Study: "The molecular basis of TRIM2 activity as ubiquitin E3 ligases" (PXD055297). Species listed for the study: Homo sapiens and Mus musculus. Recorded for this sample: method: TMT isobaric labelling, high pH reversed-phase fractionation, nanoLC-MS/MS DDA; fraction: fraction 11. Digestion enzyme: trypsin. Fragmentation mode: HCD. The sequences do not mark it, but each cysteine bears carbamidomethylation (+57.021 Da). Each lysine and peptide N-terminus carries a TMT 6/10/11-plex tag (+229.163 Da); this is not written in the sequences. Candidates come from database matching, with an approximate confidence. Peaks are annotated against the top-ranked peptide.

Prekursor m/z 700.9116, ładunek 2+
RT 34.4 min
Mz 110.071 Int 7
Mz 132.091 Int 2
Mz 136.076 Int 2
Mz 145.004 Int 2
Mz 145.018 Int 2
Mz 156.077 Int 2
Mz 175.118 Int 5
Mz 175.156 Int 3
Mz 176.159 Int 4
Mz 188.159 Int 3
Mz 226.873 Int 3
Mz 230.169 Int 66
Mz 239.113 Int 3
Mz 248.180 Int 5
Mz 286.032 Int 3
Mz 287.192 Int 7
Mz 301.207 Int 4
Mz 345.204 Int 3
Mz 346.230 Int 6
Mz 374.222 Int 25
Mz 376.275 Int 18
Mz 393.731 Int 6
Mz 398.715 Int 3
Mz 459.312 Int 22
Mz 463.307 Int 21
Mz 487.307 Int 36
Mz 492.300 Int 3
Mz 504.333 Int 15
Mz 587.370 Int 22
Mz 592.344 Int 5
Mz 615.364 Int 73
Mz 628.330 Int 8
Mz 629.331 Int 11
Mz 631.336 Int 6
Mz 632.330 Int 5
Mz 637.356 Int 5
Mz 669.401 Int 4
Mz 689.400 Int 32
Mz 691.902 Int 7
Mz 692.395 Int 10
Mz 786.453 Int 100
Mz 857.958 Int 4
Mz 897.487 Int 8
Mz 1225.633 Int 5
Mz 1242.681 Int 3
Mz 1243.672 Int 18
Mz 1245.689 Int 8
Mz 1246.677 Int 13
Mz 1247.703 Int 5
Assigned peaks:
- intact tag, 230.169
- b1, 287.192
- y4++, 345.204
- a2, 346.230
- b2, 374.222
- y1, 376.275
- y5++, 393.731
- a3, 459.312
- y2, 463.307
- b3, 487.307
- a4, 587.370
- y3, 592.344
- b4, 615.364
- y4, 689.400
- precursor-H2O++, 691.902
- precursor-NH3++, 692.395
- y5, 786.453
- y6-NH3, 897.487
Proposed sequence: GSLQPPESK
Confidence in the match: 0.99
Elemental formula: C56[13C]8H107N13[15N]2O19 | Error: +0.7 ppm | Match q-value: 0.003 | Taxon: Mus musculus | Observed mass: 1399.809 Da | Residues the ladder does not order: none